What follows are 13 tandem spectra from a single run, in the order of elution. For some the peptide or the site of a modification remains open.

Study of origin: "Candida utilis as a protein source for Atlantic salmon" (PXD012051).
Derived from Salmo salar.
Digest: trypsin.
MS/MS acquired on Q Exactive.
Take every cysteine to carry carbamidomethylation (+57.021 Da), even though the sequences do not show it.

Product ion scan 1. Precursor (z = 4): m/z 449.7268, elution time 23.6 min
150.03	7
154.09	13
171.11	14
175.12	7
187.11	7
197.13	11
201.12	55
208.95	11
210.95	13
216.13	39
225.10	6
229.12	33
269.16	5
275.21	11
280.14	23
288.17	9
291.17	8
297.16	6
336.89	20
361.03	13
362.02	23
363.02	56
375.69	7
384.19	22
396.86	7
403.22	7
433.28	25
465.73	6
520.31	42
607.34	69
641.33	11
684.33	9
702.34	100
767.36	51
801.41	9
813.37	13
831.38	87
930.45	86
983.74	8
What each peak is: 201.12 is a_2, 216.13 is int. SK, 229.12 is b_2, 275.21 is y_2, 384.19 is y_7^2, 433.28 is y_4, 465.73 is b_8^2, 520.31 is y_5, 607.34 is y_6, 930.45 is b_8
Candidate sequences:
* VELRETSDVCSSASKK: strong, 90%
Calculated monoisotopic mass: 1794.8782 Da | Precursor mass error: -0.0 ppm

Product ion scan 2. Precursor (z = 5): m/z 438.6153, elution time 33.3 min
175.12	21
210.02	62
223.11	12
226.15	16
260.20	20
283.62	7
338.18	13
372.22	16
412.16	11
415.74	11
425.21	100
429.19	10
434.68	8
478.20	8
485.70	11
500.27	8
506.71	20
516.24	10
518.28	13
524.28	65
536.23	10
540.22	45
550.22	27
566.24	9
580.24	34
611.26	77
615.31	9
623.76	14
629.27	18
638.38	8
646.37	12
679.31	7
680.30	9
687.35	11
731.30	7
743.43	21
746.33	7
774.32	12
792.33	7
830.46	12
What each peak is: 260.20 is y_2, 372.22 is y_6^2, 415.74 is y_7^2, 485.70 is b_9^2, 500.27 is y_4-18, 518.28 is y_4, 550.22 is b_10^2, 623.76 is b_11^2, 646.37 is y_5, 680.30 is b_12^2, 743.43 is y_6, 830.46 is y_7
Candidate sequences:
* SGSHDSRDQEFISPKEEIK: strong, 90%
Calculated monoisotopic mass: 2188.0396 Da | Precursor mass error: +0.2 ppm | Species: Salmo salar
Likely interfering peptide: EYHQAYVSYR (3+), giving 175.12 is y_1, 338.18 is y_2, 425.21 is y_3, 524.28 is y_4, 629.27 is b_5, 687.35 is y_5, 792.33 is b_6

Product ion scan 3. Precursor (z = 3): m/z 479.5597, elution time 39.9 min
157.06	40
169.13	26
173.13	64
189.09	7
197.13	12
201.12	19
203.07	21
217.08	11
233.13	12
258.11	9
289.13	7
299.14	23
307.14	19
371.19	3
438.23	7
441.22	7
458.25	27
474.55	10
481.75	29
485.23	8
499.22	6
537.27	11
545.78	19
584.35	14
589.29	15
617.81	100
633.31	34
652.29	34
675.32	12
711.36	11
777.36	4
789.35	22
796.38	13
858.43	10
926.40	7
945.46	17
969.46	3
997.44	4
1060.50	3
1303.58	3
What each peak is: 203.07 is b_2, 438.23 is y_6^2, 441.22 is y_3-17, 458.25 is y_3, 481.75 is y_7^2, 537.27 is y_8-17^2, 545.78 is y_8^2, 589.29 is y_9^2, 617.81 is y_10^2, 675.32 is y_11^2, 711.36 is y_5-17, 858.43 is y_6-17, 945.46 is y_7-17
Candidate sequences:
* SDGSQSFNRPWR: very strong, 99%
Calculated monoisotopic mass: 1435.6593 Da | Precursor mass error: -1.4 ppm | Species: Salmo salar

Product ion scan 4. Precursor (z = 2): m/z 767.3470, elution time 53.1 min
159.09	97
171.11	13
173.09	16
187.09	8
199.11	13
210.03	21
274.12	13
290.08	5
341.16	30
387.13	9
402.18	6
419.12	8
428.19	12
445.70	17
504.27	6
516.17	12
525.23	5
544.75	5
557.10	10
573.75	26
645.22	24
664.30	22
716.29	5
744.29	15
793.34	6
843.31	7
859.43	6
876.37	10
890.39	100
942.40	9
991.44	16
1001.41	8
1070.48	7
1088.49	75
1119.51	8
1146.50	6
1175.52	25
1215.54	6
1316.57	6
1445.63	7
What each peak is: 159.09 is imm W, 171.11 is int. PT-28, 173.09 is b_2, 199.11 is int. PT, 274.12 is int. WS, 290.08 is int. EC, 341.16 is b_3-18, 387.13 is int. PEC, 419.12 is int. ECE, 428.19 is b_4-18, 445.70 is y_7^2, 504.27 is y_4, 516.17 is int. PECE, 544.75 is y_9^2, 645.22 is int. PECEE, 664.30 is y_5, 744.29 is int. PECEEV, 793.34 is y_6, 890.39 is y_7, 991.44 is y_8, 1070.48 is y_9-18, 1088.49 is y_9, 1175.52 is y_10, 1445.63 is y_12-17
Candidate sequences:
* ATWSPTPECEEVK: very strong, 99%
Calculated monoisotopic mass: 1532.6817 Da | Precursor mass error: -1.5 ppm | Species: Salmo salar

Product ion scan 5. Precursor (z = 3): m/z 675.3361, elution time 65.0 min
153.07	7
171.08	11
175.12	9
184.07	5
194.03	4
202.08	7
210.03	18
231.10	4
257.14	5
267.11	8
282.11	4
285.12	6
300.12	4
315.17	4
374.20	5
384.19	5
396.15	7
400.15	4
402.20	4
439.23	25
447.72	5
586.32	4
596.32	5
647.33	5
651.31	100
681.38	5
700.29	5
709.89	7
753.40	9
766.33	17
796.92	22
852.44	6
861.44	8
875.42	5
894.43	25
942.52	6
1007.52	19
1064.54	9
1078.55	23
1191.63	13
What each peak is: 175.12 is y_1, 184.07 is b_3-18, 202.08 is b_3, 231.10 is int. TE, 285.12 is b_4-18, 315.17 is int. SGGL, 439.23 is y_3, 447.72 is y_7^2, 596.32 is y_10^2, 651.31 is y_5, 681.38 is y_12^2, 709.89 is y_13^2, 753.40 is y_14^2, 796.92 is y_15^2, 852.44 is y_16-18^2, 861.44 is y_16^2, 894.43 is y_7, 1007.52 is y_8, 1078.55 is y_9, 1191.63 is y_10
Candidate sequences:
* GGSTESSGGLLAIKDPDTYR: very strong, 99%
Calculated monoisotopic mass: 2022.9858 Da | Precursor mass error: +0.3 ppm | Species: Salmo salar

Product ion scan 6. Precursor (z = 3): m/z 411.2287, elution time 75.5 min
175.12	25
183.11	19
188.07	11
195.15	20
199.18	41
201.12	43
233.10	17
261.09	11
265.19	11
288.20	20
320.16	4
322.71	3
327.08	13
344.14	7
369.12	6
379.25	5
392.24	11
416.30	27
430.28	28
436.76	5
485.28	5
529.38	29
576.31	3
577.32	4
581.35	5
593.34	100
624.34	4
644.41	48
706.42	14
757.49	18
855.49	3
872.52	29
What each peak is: 175.12 is y_1, 233.10 is a_2, 261.09 is b_2, 265.19 is y_4^2, 288.20 is y_2, 322.71 is y_5^2, 344.14 is int. EVD, 379.25 is y_6^2, 416.30 is y_3, 436.76 is y_7^2, 529.38 is y_4, 644.41 is y_5, 757.49 is y_6, 855.49 is y_7-17, 872.52 is y_7
Candidate sequences:
* MEVDIDIKLR: very strong, 99%
Calculated monoisotopic mass: 1230.6642 Da | Precursor mass error: +0.1 ppm

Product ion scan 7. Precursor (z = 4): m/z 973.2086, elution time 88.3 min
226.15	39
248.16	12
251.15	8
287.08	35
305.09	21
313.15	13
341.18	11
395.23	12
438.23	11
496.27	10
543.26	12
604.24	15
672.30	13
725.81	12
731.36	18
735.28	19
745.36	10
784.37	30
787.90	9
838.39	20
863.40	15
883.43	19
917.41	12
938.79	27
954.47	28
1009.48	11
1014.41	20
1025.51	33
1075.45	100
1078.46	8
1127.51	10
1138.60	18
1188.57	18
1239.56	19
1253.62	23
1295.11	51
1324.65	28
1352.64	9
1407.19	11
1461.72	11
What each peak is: 248.16 is y_2, 287.08 is b_3-18, 305.09 is b_3, 341.18 is int. KPD, 395.23 is y_3, 438.23 is int. KPDP, 496.27 is y_4, 604.24 is b_6, 731.36 is y_13^2, 784.37 is y_6, 883.43 is y_7, 954.47 is y_8, 1025.51 is y_9, 1138.60 is y_10, 1253.62 is y_11, 1324.65 is y_12, 1461.72 is y_13
Candidate sequences:
* GSCVEAM[+15.9949]KPDPKPDGLSEHYDVHADIAAVCQTFTK: very weak, 35%
* GSCVEAMKPDPKPDGLSEH[+15.9949]YDVHADIAAVCQTFTK: very weak, 30%
* GSCVEAMKPDP[+15.9949]KPDGLSEHYDVHADIAAVCQTFTK: very weak, 15%
* GSCVEAMKPDPKP[+15.9949]DGLSEHYDVHADIAAVCQTFTK: very weak, 15%
The site of the modification is ambiguous.
Species: Salmo salar

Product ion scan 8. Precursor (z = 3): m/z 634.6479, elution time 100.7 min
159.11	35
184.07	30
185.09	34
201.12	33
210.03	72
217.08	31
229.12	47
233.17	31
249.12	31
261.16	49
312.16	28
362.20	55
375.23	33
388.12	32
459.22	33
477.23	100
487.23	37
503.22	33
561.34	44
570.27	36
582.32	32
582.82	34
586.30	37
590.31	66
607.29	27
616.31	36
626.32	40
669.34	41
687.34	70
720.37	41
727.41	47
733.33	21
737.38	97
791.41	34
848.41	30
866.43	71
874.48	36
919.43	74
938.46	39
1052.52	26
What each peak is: 201.12 is int. VE-28, 217.08 is int. DT, 229.12 is int. VE, 261.16 is y_2, 362.20 is y_3, 459.22 is y_4-18, 477.23 is y_4, 487.23 is int. PGFGQ, 586.30 is b_6, 590.31 is y_5, 669.34 is b_7-18, 687.34 is b_7, 737.38 is y_6, 848.41 is y_7-18, 866.43 is y_7, 919.43 is b_9-18, 1052.52 is y_9
Candidate sequences:
* VPGFGQTYSVEFLDTNK: very strong, 99%
Calculated monoisotopic mass: 1900.9207 Da | Precursor mass error: +0.6 ppm

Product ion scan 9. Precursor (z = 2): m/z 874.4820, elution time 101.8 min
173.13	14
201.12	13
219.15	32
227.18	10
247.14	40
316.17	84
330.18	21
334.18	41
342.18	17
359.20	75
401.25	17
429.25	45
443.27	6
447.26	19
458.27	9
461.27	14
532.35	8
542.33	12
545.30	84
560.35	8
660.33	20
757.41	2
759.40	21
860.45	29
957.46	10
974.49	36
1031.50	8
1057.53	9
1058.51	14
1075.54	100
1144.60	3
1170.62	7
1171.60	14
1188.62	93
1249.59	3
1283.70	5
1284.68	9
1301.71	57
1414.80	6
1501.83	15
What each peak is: 173.13 is int. SI-28, 201.12 is int. SI, 219.15 is a_2, 227.18 is int. II, 247.14 is b_2, 316.17 is b_3-18, 334.18 is b_3, 342.18 is y_3-17, 359.20 is y_3, 429.25 is b_4-18, 447.26 is b_4, 458.27 is y_4, 461.27 is int. FSII, 532.35 is a_5, 542.33 is b_5-18, 545.30 is y_5, 560.35 is b_5, 660.33 is y_6, 759.40 is y_7, 860.45 is y_8, 957.46 is y_9-17, 974.49 is y_9, 1057.53 is y_10-18, 1058.51 is y_10-17, 1075.54 is y_10, 1170.62 is y_11-18, 1171.60 is y_11-17, 1188.62 is y_11, 1283.70 is y_12-18, 1284.68 is y_12-17, 1301.71 is y_12, 1501.83 is y_14
Candidate sequences:
* VFSIIITNTVDSVPSR: very strong, 99%
Calculated monoisotopic mass: 1746.9516 Da | Precursor mass error: -1.2 ppm

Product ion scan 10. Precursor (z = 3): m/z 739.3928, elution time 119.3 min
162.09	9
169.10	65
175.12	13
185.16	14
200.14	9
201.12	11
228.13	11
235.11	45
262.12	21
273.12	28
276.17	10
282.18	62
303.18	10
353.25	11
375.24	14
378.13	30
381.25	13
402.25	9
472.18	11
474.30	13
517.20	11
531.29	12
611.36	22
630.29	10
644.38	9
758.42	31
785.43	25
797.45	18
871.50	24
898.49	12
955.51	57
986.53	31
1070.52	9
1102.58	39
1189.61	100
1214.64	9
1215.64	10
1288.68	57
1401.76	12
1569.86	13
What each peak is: 169.10 is int. PA, 175.12 is y_1, 200.14 is int. NL-28, 201.12 is int. VT, 228.13 is int. NL, 235.11 is int. SF, 262.12 is int. FN, 273.12 is b_3, 276.17 is y_2, 282.18 is int. LPA, 375.24 is y_3, 381.25 is int. PAIV, 474.30 is y_4, 517.20 is b_5-17, 611.36 is y_5, 630.29 is b_6-17, 785.43 is y_14^2, 797.45 is y_6, 898.49 is y_7, 955.51 is y_8, 1102.58 is y_9, 1189.61 is y_10, 1288.68 is y_11, 1401.76 is y_12, 1569.86 is y_14
Candidate sequences:
* SGQFNLPAIVSFGTWHVVTR: very strong, 99%
Calculated monoisotopic mass: 2215.1538 Da | Precursor mass error: +1.2 ppm | Species: Salmo salar

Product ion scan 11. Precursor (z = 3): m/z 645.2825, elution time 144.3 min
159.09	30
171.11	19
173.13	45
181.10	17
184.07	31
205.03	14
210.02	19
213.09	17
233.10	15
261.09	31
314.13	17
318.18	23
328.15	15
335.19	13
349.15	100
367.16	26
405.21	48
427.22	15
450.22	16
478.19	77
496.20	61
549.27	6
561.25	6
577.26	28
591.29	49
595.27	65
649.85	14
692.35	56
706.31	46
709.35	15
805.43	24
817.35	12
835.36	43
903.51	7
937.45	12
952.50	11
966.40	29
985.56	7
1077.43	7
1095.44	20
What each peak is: 159.09 is imm W, 233.10 is int. ME-28, 261.09 is int. ME, 318.18 is y_3, 328.15 is int. PTE, 349.15 is b_4-18, 367.16 is b_4, 405.21 is y_4, 427.22 is int. PTEV, 478.19 is b_5-18, 496.20 is b_5, 577.26 is b_6-18, 591.29 is y_5, 595.27 is b_6, 817.35 is y_7-18, 835.36 is y_7, 966.40 is y_8, 1077.43 is y_9-18, 1095.44 is y_9
Candidate sequences:
* [-17.0265]-QGPTEVLMEMEDWSGNK: very strong, 99%
Calculated monoisotopic mass: 1932.8234 Da | Precursor mass error: +1.2 ppm

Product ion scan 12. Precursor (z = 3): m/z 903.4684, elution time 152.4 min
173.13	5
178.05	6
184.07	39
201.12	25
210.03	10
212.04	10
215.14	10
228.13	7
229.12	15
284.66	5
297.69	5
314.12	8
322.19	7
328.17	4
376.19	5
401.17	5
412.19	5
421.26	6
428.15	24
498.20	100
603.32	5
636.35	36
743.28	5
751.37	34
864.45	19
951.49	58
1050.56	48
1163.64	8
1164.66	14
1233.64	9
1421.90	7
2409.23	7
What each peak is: 201.12 is a_2, 228.13 is int. NL, 229.12 is b_2, 322.19 is y_2, 376.19 is y_6^2, 412.19 is b_4-18, 421.26 is y_3, 636.35 is y_5, 751.37 is y_6, 864.45 is y_7, 951.49 is y_8, 1050.56 is y_9, 1163.64 is y_10
Candidate sequences:
* DLSNLDFLNLQSGQLVSLDSQVFR: strong, 90%
Calculated monoisotopic mass: 2707.3817 Da | Precursor mass error: +0.6 ppm

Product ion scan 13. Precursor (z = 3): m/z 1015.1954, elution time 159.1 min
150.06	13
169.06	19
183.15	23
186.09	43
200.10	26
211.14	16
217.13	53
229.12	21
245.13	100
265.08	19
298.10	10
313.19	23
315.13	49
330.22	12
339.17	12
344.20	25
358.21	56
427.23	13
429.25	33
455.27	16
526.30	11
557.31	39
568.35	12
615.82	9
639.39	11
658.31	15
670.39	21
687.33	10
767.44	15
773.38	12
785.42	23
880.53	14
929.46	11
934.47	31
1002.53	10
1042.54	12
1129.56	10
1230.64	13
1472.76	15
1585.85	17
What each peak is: 150.06 is y_1, 169.06 is b_2-17, 186.09 is b_2, 265.08 is y_2, 298.10 is b_3-17, 313.19 is int. IAQ, 315.13 is b_3, 344.20 is int. PFV, 358.21 is int. IPF, 429.25 is int. PFIA, 455.27 is int. PIPF, 557.31 is int. PFIAQ, 568.35 is int. PIPFI, 639.39 is int. PIPFIA, 658.31 is b_6, 670.39 is int. PFIAQL, 934.47 is y_8
Candidate sequences:
* NAEPFVTVSDKQIDIEIPIPFIAQLDM: weak, 60%